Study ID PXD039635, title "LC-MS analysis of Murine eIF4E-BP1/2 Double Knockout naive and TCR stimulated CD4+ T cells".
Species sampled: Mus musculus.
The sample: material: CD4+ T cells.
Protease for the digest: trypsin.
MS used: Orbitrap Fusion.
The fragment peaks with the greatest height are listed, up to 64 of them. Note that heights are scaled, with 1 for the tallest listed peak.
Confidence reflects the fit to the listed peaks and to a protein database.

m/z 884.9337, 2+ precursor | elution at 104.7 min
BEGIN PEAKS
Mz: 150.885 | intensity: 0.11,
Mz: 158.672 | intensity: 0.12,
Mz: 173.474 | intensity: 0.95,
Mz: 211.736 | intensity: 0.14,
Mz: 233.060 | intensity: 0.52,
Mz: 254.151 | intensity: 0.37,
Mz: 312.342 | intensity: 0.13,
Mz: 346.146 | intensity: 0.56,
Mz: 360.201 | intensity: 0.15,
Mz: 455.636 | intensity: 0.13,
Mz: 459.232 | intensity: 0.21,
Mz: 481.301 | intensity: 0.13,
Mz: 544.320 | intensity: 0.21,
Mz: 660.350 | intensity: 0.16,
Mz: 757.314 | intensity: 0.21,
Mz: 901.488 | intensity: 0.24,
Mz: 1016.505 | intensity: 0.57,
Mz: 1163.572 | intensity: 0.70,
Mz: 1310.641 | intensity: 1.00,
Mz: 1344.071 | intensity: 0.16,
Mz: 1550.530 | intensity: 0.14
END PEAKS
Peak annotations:
* 360.201 = y4
* 544.320 = y6
* 901.488 = y9
* 1016.505 = y10
* 1163.572 = y11
* 1310.641 = y12
* 233.060 = b2
* 346.146 = b3
* 459.232 = b4
Rank 1: AC(+58.01)LIFFDEIDAIGGAR (0.99)
Modified residues: carboxymethylation on C2
Chemical formula: C79H121N19O25S
Calculated monoisotopic mass: 1767.8502 Da
Precursor error: +1.5 ppm
Source protein: 26S proteasome regulatory subunit 7 (Psmc2, P46471)
Position in protein: 269-284